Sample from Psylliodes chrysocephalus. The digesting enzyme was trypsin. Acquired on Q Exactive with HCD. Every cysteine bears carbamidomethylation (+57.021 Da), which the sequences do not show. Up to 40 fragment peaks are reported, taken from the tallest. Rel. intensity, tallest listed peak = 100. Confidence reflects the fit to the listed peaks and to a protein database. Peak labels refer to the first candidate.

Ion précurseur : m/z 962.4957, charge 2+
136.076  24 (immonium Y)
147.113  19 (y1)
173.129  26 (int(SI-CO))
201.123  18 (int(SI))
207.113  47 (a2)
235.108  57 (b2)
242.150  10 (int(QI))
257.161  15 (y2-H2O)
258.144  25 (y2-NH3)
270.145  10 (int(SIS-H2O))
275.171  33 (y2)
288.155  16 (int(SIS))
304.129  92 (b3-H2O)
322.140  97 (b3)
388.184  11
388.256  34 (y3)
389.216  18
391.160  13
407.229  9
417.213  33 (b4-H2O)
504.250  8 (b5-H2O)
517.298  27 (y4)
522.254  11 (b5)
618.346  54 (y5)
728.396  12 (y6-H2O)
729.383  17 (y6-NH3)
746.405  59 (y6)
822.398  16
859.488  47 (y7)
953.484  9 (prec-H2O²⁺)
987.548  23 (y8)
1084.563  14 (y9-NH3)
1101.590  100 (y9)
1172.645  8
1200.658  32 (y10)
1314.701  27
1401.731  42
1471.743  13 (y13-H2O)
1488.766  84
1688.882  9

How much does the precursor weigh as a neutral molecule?
1922.977 Da. Working: subtract the proton mass 1.00728 from the m/z, then multiply by 2.

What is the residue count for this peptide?
17 residues in total.

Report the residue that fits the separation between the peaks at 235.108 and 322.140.
Measured gap 87.032 versus residue mass 87.032: a match to serine (S).

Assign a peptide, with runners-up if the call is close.
1) AYSISSDVNQIQTEIQK (90%)

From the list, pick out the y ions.
y1, y2, y3, y4, y5, y6, y7, y8, y9 and y10.

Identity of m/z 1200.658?
The annotation at m/z 1200.658 is y10, which stands for the last 10 residues (VNQIQTEIQK), charge 1+.